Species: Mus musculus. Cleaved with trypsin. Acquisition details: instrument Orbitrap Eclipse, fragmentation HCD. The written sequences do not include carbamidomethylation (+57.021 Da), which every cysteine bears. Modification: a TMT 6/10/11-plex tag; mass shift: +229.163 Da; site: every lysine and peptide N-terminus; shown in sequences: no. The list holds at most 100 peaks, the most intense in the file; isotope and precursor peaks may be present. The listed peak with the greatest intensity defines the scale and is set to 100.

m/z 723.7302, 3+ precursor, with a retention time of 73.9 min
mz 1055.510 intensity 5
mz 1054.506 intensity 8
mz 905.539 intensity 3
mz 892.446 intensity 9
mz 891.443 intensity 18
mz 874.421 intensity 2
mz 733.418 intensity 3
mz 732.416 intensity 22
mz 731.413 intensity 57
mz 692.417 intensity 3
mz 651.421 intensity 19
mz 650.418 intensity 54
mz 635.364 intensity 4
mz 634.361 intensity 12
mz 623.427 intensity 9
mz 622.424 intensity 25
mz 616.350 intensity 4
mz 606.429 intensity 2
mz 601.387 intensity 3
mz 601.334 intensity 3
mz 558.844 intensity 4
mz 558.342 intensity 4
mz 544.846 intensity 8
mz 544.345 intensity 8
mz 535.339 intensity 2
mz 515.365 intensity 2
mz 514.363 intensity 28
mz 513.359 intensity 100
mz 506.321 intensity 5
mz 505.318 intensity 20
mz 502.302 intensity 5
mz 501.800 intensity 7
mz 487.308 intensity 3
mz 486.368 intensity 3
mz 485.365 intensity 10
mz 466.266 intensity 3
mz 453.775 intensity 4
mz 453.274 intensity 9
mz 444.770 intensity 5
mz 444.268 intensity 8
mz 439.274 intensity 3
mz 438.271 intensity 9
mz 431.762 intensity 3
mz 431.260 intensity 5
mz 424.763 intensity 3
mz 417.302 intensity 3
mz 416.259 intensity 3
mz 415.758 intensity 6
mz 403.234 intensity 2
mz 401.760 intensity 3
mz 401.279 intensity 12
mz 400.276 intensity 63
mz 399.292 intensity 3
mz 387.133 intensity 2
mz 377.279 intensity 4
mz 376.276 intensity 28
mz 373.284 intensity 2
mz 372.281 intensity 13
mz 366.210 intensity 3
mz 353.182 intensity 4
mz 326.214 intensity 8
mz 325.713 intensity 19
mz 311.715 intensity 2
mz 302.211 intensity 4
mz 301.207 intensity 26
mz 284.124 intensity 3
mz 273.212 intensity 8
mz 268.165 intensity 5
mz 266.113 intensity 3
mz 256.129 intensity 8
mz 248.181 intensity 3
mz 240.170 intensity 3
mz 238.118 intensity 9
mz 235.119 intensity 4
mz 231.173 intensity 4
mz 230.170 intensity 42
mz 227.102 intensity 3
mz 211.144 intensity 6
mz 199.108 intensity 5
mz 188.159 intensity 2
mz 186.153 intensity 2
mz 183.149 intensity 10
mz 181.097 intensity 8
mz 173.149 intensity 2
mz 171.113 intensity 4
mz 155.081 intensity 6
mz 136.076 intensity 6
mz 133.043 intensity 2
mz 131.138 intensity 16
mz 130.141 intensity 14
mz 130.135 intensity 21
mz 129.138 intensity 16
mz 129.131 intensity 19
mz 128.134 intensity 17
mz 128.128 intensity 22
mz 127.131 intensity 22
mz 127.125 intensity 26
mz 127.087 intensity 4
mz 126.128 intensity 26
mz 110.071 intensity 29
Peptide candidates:
1. AVLHPTGPLYCPEEK (prob. 99%)
Elemental formula: C93[13C]8H159N21[15N]2O27S
Calculated monoisotopic mass: 2168.1706 Da
Mass error: -0.8 ppm
Matched intensity: 93%
Backbone bonds with an ion: 13 of 14
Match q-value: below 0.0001
Protein match: Mitochondrial Rho GTPase 1 (Rhot1, Q8BG51)
Protein positions: 178-192
Order taken from the database: P5-T6
Annotation: y1 at 376.276; y2 at 505.318; y3 at 634.361; y4 at 731.413; y4^2+ at 366.210; y5 at 891.443; y6 at 1054.506; b1 at 301.207; b2 at 400.276; b3 at 513.359; b4 at 650.418; b4^2+ at 325.713; b6^2+ at 424.763; b7 at 905.539; b7^2+ at 453.274; b8^2+ at 501.800; b9^2+ at 558.342; y2-18 at 487.308; y3-18 at 616.350; y5-17 at 874.421; b6-18^2+ at 415.758; b7-18^2+ at 444.268; a1 at 273.212; a2 at 372.281; a3 at 485.365; a4 at 622.424; int. GP-28 at 127.087; int. GP at 155.081; int. PT-28 at 171.113; int. PT-18 at 181.097; int. PL-28 at 183.149; int. PT at 199.108; int. PL at 211.144; int. PE at 227.102; int. HP at 235.119; int. PTG-18 at 238.118; int. PTG at 256.129; int. GPL at 268.165; int. PTGP at 353.182; int. CPE at 387.133; int. PTGPL at 466.266; Imm-H at 110.071; Imm-C(cam) at 133.043; Imm-Y at 136.076; whole tag at 230.170; reporter ion at 126.128; reporter ion at 127.125; reporter ion at 127.131; reporter ion at 128.128; reporter ion at 128.134; reporter ion at 129.131; reporter ion at 129.138; reporter ion at 130.135; reporter ion at 130.141; reporter ion at 131.138; whole tag iso1 at 231.173; b1 iso1 at 302.211; b4^2+ iso1 at 326.214; a2 iso1 at 373.284; y1 iso1 at 377.279; b2 iso1 at 401.279; b6-18^2+ iso1 at 416.259; b7-18^2+ iso1 at 444.770; b7^2+ iso1 at 453.775; a3 iso1 at 486.368; b8^2+ iso1 at 502.302; y2 iso1 at 506.321; b3 iso1 at 514.363; b3 iso2 at 515.365; b9^2+ iso1 at 558.844; a4 iso1 at 623.427; y3 iso1 at 635.364; b4 iso1 at 651.421; y4 iso1 at 732.416; y4 iso2 at 733.418; y5 iso1 at 892.446; y6 iso1 at 1055.510